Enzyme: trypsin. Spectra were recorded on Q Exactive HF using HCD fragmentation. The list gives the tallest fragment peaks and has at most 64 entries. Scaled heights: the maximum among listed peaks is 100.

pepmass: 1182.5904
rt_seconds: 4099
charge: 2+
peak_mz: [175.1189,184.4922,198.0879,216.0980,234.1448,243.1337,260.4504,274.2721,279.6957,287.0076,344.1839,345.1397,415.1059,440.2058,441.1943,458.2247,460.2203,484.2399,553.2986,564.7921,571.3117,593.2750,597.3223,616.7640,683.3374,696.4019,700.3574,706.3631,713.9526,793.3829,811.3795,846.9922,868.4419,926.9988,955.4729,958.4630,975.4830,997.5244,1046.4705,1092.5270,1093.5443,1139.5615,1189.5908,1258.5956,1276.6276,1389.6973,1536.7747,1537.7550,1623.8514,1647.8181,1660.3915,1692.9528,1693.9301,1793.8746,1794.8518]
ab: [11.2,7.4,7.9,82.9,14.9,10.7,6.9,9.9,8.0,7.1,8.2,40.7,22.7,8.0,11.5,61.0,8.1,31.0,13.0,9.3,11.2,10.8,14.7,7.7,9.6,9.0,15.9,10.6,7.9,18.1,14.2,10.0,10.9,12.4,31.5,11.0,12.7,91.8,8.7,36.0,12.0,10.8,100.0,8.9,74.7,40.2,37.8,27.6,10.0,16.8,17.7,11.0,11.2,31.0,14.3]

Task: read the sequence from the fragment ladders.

Taking the precursor at m/z 1182.5904 with its charge of 2+, we get a neutral mass of 2363.166 Da.

y series, C-terminal residue first, counted from water plus a proton (19.018):
y2 234.1448: +215.1270 = a gap that could be K + S
y4 484.2399: +250.0951 = a gap that could be S + Y
y5 597.3223: +113.0824 = L/I
y6 696.4019: +99.0796 = V
y8 868.4419: +172.0400 = a gap that could be D + G
y9 955.4729: +87.0310 = S
y10 1092.5270: +137.0541 = H
y11 1189.5908: +97.0638 = P
y12 1276.6276: +87.0368 = S
y13 1389.6973: +113.0697 = L/I
y14 1536.7747: +147.0774 = F
y16 1793.8746: +257.0999 = a gap that could be A + W, or C(+57.02) + P, or E + Q
From the final y ion to the whole peptide (MH+): 570.30 = a gap, not read here

b ladder as read from the N-terminus, with a proton (1.007) as the base:
b2 216.0980: +215.0907 = a gap that could be N + T, or Q + S
b3 345.1397: +129.0417 = E
b4 458.2247: +113.0850 = L/I
b5 571.3117: +113.0870 = L/I
b6 700.3574: +129.0457 = E
b8 975.4830: +275.1256 = a gap that could be F + Q, or K + M(+15.99)

Across the two ladders, b 700.3574 to the complement of y 1536.7747: 128.05 = Q

Partial sequence: <215.0907>ELLEQFLSPHS<172.0400>VL<250.0951><215.1270>. Read L as L or I.

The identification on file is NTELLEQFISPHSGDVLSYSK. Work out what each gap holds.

215.0907: NT, 215.091 by calculation
172.0400: GD, 172.048 by calculation
250.0951: SY, 250.095 by calculation
215.1270: SK, 215.127 by calculation
Whole peptide: calculated 2363.165 Da, measured 2363.166.

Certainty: 99%
What each peak is: 198.0879 (b(2)-H2O); 216.0980 (b(2)); 234.1448 (y(2)); 243.1337 (internal-EL); 344.1839 (internal-TEL); 345.1397 (b(3)); 440.2058 (b(4)-H2O); 441.1943 (b(4)-NH3); 458.2247 (b(4)); 484.2399 (y(4)); 553.2986 (b(5)-H2O); 571.3117 (b(5)); 597.3223 (y(5)); 683.3374 (b(6)-NH3); 696.4019 (y(6)); 700.3574 (b(6)); 811.3795 (b(7)-NH3); 868.4419 (y(8)); 955.4729 (y(9)); 958.4630 (b(8)-NH3); 975.4830 (b(8)); 1092.5270 (y(10)); 1189.5908 (y(11)); 1258.5956 (y(12)-H2O); 1276.6276 (y(12)); 1389.6973 (y(13)); 1536.7747 (y(14)); 1647.8181 (y(15)-NH3); 1793.8746 (y(16))